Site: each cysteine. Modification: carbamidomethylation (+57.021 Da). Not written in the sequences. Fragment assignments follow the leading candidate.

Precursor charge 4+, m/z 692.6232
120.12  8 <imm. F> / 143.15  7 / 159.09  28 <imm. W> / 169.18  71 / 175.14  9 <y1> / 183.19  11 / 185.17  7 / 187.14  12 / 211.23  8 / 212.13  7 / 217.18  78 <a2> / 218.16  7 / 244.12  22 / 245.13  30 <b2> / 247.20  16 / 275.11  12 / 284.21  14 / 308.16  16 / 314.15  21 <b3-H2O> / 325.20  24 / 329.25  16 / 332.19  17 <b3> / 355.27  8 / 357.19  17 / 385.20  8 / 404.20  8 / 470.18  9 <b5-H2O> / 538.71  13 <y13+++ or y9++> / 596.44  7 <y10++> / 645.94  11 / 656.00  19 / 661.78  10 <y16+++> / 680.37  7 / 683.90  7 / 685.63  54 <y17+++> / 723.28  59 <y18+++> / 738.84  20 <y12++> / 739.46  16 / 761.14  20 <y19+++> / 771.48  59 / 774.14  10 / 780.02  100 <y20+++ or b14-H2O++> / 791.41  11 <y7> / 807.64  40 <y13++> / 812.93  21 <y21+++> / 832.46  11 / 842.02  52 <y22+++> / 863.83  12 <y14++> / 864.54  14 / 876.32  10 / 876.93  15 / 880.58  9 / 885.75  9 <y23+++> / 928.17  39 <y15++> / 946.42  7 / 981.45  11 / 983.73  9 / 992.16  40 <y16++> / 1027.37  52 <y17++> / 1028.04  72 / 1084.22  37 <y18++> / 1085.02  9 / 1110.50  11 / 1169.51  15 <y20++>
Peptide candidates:
- LMSVGLIAQQLHWVDREPFTGTLR (prob. 0.99)
Mods: none
Stretches of unproven order: W13-V14, D15-E17, P18-L23

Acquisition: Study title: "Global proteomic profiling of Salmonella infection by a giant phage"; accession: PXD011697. Species: Salmonella phage SPN3US. Sample conditions: material: cells; medium: M9CA medium with glucose. Digestion: trypsin. The spectra were recorded on Orbitrap Fusion Lumos. Fragment tolerance: 0.5 m/z.